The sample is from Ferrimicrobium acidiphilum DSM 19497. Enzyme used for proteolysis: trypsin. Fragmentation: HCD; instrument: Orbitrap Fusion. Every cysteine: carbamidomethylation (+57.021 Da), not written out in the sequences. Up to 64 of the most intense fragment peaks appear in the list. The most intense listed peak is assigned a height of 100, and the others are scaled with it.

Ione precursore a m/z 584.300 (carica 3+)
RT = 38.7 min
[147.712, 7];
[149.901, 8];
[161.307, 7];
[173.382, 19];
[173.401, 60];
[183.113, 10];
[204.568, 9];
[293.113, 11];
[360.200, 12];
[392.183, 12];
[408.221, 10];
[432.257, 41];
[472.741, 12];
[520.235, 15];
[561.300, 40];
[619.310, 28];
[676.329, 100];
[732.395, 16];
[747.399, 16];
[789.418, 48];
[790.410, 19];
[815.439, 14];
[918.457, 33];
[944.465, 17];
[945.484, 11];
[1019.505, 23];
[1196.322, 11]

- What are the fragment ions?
  * 432.257 = y4
* 561.300 = y5 +Q[+0.9840]
* 676.329 = y6 +D
* 789.418 = y7 +L
* 918.457 = y8 +E
* 1019.505 = y9 +T
* 520.235 = b4
* 619.310 = b5 +V
* 732.395 = b6 +L
* 815.439 = b7-H2O
* 944.465 = b8-H2O
* 293.113 = int. YE
* 392.183 = int. VYE

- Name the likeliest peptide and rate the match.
  * QVYEVLTELDQ[+0.9840]GSLR [0.99]

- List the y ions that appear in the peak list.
  y4, y5, y6, y7, y8 and y9.

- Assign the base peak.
  The signal at m/z 676.329 is annotated y6: the last 6 residues (DQGSLR), charge 1+.

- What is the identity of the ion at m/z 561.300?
  m/z 561.300: y5, the last 5 residues (QGSLR), charge 1+.